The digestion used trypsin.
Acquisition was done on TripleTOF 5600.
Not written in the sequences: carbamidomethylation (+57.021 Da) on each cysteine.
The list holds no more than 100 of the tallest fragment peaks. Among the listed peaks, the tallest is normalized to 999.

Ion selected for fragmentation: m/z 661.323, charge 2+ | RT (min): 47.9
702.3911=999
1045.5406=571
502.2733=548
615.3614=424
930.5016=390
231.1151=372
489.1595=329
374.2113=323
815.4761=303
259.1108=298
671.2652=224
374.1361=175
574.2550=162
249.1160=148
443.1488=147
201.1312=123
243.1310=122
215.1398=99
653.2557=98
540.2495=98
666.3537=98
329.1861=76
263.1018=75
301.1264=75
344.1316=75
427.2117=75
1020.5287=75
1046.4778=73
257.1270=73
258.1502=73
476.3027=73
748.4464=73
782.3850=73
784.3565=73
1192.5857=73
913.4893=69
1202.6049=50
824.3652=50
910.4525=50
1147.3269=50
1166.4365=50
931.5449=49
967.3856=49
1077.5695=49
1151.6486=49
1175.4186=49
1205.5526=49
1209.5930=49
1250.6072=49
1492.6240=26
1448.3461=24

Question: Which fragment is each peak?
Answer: 374.2113 y3+, 502.2733 y4+, 615.3614 y5+, 702.3911 y6+, 815.4761 y7+, 930.5016 y8+, 1045.5406 y9+, 1192.5857 y10+, 913.4893 y8-NH3+, 259.1108 b2-H2O+, 374.1361 b3-H2O+, 489.1595 b4-H2O+, 263.1018 int. FD

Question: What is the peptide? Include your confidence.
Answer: EFDDLSLQAQR [0.99]